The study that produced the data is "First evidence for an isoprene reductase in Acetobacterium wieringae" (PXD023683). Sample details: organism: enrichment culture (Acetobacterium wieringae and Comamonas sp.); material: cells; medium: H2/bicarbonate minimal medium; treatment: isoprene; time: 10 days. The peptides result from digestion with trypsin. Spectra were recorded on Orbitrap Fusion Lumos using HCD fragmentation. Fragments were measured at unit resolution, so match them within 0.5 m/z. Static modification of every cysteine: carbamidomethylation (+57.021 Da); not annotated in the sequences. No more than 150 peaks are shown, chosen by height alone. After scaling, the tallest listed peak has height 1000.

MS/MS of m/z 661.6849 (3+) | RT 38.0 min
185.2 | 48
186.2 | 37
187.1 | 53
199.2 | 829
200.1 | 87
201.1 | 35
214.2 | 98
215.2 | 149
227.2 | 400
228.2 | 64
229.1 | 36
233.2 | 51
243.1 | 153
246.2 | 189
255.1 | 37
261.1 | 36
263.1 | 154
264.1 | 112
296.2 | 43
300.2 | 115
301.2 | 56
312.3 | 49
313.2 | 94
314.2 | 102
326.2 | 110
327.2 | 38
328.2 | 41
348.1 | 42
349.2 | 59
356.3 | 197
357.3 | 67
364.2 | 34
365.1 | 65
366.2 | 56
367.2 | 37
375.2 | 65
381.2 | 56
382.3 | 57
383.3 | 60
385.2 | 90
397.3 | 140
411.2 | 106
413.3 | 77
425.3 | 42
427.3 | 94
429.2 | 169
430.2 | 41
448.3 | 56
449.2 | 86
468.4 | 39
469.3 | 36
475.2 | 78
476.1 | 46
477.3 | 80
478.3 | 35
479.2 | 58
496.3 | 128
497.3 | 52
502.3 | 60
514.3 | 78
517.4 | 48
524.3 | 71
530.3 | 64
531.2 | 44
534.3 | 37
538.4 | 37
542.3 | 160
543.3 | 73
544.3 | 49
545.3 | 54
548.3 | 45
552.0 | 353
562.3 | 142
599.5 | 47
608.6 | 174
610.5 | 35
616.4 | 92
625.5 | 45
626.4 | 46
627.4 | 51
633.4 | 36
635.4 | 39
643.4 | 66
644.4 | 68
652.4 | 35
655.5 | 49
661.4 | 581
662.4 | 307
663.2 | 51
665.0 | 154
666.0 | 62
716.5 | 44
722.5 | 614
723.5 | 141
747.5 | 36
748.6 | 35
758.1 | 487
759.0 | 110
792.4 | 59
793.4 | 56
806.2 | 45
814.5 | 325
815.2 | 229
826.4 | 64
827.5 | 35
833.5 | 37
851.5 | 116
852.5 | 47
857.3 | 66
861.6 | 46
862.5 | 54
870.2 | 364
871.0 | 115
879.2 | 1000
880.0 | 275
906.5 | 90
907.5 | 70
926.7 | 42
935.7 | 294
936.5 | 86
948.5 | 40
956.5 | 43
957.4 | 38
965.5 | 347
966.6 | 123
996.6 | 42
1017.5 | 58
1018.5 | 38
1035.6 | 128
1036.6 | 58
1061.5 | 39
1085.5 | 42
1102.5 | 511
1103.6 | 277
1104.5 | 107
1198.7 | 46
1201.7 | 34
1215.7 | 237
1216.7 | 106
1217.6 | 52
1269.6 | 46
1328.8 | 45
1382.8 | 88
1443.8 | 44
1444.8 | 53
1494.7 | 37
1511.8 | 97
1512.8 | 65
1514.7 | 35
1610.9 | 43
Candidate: LLELADIIHNEPSYEVK 99%
Mods: none
Error: -1.6 ppm
Matched intensity: 43%
Backbone bonds with an ion: 14 of 16
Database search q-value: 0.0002
Observed mass: 1982.033 Da
Annotated peaks:
  246.2 y2
  375.2 y3
  538.4 y4
  313.2 y5²⁺
  851.5 y7
  965.5 y8
  1102.5 y9
  552.0 y9²⁺
  1215.7 y10
  608.6 y10²⁺
  665.0 y11²⁺
  1443.8 y12
  1514.7 y13
  758.1 y13²⁺
  814.5 y14²⁺
  879.2 y15²⁺
  935.7 y16²⁺
  227.2 b2
  356.3 b3
  655.5 b6
  833.5 y7-H2O
  199.2 a2
  722.5 y12²⁺ or y6
  852.5 y7 13C
  966.6 y8 13C
  1103.6 y9 13C
  1216.7 y10 13C